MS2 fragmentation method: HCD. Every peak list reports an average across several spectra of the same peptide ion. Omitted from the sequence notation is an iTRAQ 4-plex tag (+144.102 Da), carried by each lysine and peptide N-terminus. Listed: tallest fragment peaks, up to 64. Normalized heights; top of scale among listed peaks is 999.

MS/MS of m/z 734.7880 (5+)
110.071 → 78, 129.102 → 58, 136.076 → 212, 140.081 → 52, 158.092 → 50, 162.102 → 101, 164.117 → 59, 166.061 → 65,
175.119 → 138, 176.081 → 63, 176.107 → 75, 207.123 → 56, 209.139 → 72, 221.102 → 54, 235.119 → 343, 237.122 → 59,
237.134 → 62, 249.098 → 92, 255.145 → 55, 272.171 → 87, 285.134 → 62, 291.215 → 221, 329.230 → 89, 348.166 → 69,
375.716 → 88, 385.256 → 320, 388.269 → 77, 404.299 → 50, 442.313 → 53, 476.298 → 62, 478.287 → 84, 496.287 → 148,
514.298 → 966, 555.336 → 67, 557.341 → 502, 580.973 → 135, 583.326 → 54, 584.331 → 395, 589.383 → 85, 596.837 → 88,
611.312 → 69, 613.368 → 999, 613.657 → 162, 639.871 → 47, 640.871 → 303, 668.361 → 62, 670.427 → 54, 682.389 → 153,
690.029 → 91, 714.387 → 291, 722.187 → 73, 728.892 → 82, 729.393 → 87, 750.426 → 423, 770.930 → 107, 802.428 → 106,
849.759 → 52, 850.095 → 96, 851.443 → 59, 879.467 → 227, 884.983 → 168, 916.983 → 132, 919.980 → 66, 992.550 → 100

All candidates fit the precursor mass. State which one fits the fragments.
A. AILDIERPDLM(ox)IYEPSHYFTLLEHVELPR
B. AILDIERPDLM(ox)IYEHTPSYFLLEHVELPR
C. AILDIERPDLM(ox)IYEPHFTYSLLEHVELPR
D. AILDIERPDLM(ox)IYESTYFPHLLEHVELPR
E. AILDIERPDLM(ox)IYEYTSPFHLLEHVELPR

C

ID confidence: confident, 99%
Fragment matches:
mz,ion
110.071,immonium H
136.076,immonium Y
158.092,y1-NH3
175.119,y1
207.123,int. PH-CO
209.139,int. HV-CO
235.119,int. PH
237.134,int. HV
255.145,y2-NH3
272.171,y2
285.134,int. HF
329.230,b2
375.716,y6^2
385.256,y3
442.313,b3
478.287,b7^2
496.287,y4-H2O
514.298,y4
557.341,b4
580.973,y14^3
584.331,b9^2
596.837,y10^2
613.368,y5
640.871,b10^2
670.427,b5
714.387,b11^2
728.892,y12^2
729.393,y12^2+i
750.426,y6
770.930,b12^2
802.428,y13^2
879.467,y7
916.983,b14^2
992.550,y8